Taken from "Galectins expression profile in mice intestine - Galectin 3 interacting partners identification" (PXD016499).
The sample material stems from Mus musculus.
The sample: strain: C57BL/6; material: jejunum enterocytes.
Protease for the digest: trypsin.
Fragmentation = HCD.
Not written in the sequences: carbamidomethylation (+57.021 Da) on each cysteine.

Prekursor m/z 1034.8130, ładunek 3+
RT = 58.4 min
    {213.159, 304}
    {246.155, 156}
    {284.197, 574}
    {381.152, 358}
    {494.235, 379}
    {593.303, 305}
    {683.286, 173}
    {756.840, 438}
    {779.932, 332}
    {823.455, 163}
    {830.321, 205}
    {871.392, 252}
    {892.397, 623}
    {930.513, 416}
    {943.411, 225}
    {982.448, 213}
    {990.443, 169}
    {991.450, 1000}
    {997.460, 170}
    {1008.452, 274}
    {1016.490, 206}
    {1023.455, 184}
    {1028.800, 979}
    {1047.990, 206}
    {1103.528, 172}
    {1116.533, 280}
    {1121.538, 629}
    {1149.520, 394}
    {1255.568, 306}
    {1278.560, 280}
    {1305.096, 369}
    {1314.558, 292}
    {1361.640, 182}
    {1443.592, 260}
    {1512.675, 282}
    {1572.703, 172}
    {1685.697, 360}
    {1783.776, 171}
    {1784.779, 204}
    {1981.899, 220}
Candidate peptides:
1) EGGHIVYDHLPTPSSPHESENEECVR(+14.02)I [doubtful]
2) EGGHIVYDHLPTPSSPHESENEE(+14.02)CVRI [doubtful]
3) EGGHIVYDHLPTPSSPHESE(+14.02)NEECVRI [doubtful]
4) EGGHIVYDHLPTPSSPHESENE(+14.02)ECVRI [doubtful]
Neutral mass: 3101.417 Da
Ions assigned (best match):
| m/z | ion |
|---|---|
| 213.159 | int IV |
| 381.152 | b4 |
| 494.235 | b5 |
| 593.303 | b6 |
| 756.840 | y12^2 |
| 871.392 | b8 |
| 892.397 | y15^2 |
| 982.448 | y17-H2O^2 |
| 990.443 | b9-H2O |
| 991.450 | y17^2 |
| 1008.452 | b9 |
| 1028.800 | parent-H2O^3 |
| 1047.990 | y18^2 |
| 1103.528 | b10-H2O |
| 1121.538 | b10 |
| 1149.520 | y9 |
| 1255.568 | y21^2 |
| 1278.560 | y10 |
| 1305.096 | y22^2 |
| 1361.640 | y23^2 |
| 1512.675 | y12 |
| 1783.776 | y15 |
| 1784.779 | y15 isotope |
| 1981.899 | y17 |